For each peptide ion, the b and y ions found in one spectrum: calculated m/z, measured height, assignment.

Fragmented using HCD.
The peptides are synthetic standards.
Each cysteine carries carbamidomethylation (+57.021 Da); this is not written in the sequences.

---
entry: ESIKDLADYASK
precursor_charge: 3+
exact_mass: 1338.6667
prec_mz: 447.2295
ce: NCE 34
mz_array: [147.113,217.082,234.145,234.626,305.182,458.261,468.245,505.761,573.288,583.272,605.819,654.309,686.372,767.393,872.436,882.420,1010.515]
intensity_array: [35,3,100,7,82,1,65,9,8,85,1,30,5,5,2,12,3]
ann: ["y1","b2","y2","y4(2+)","y3","b4","y4","y9(2+)","b5","y5","y11(2+)","y6","b6","y7","b8","y8","y9"]

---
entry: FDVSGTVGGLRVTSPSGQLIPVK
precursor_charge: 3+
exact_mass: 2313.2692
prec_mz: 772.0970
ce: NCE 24
mz_array: [147.113,263.103,343.234,362.171,449.203,456.318,469.787,506.225,513.303,545.288,594.822,607.272,645.346,688.862,691.412,706.341,747.954,776.464,804.975,854.509,873.444,905.033,929.987,933.544,938.567,977.060,986.529,1025.599,1026.594,1084.108,1084.589,1126.647,1376.717]
intensity_array: [2,47,23,18,8,2,8,2,2,2,1,4,2,2,4,4,2,10,56,29,1,15,2,53,7,100,2,3,41,12,15,1,1]
ann: ["y1","b2","y3","b3","b4","y4","y9(2+)","b5","y10(2+)","b11(2+)","b12(2+)","b6","b13(2+)","b14(2+)","y13(2+)","b7","y14(2+)","y15(2+)","y16(2+)","y17(2+)","b18(2+)","y18(2+)","b19(2+)","y19(2+)","y9","y20(2+)","b20(2+)","y10","y21(2+)","y22(2+)","b22(2+)","y11","b14"]

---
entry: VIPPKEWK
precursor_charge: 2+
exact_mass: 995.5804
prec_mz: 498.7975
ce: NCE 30
mz_array: [147.113,213.160,310.213,333.192,344.195,392.721,449.263,462.235,590.330,664.403,687.382,784.435,850.482]
intensity_array: [4,12,1,7,4,100,1,2,3,1,18,66,1]
ann: ["y1","b2","b3","y2","y5(2+)","y6(2+)","y7(2+)","y3","y4","b6","y5","y6","b7"]

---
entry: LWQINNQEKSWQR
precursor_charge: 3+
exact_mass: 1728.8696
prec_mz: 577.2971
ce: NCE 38
mz_array: [175.119,300.171,303.178,352.696,428.229,481.246,489.257,538.268,576.289,595.289,651.831,704.384,715.860,769.399,808.900,833.426,961.485,1075.528,1189.571,1302.655]
intensity_array: [49,37,25,3,11,5,38,23,100,29,29,56,9,2,5,55,33,28,58,13]
ann: ["y1","b2","y2","y5(2+)","b3","y7(2+)","y3","y8(2+)","y4","y9(2+)","y10(2+)","y5","y11(2+)","b6","y12(2+)","y6","y7","y8","y9","y10"]

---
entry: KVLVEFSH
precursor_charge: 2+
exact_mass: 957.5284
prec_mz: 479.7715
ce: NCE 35
mz_array: [156.077,228.171,243.109,341.255,390.177,440.323,519.220,569.366,618.288,716.434,731.372,803.466,830.441]
intensity_array: [100,11,60,7,35,2,29,2,30,1,55,2,21]
ann: ["y1","b2","y2","b3","y3","b4","y4","b5","y5","b6","y6","b7","y7"]

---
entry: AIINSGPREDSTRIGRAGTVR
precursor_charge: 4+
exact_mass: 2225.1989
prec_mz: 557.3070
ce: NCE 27
mz_array: [175.119,185.128,298.213,391.899,415.254,430.241,503.294,575.311,576.647,587.344,605.658,621.310,643.672,681.367,684.703,719.061,938.505,1053.532]
intensity_array: [8,18,2,56,1,19,3,3,5,3,7,3,33,100,7,6,3,12]
ann: ["y1","b2","b3","y11(3+)","y8(2+)","y12(3+)","y5","b16(3+)","y16(3+)","y11(2+)","y17(3+)","b12(2+)","y18(3+)","y19(3+)","b20(3+)","y20(3+)","b9","b10"]

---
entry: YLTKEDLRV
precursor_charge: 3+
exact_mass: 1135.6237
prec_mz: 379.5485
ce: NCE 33
mz_array: [118.086,274.187,380.222,387.271,430.745,502.298,631.341,759.436,860.484]
intensity_array: [21,9,28,96,19,28,100,24,14]
ann: ["y1","y2","y6(2+)","y3","y7(2+)","y4","y5","y6","y7"]

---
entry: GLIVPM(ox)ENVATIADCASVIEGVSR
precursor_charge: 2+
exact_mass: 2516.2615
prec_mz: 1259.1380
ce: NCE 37
mz_array: [171.113,175.119,262.151,284.197,361.219,383.265,418.241,547.283,660.367,846.468,917.505,1077.536,1192.563,1263.600,1376.684,1477.732,1548.769,1647.837,1761.880,1890.923]
intensity_array: [34,16,16,100,5,4,64,25,23,17,13,81,32,78,33,48,58,12,9,4]
ann: ["b2","y1","y2","b3","y3","b4","y4","y5","y6","y8","y9","y10","y11","y12","y13","y14","y15","y16","y17","y18"]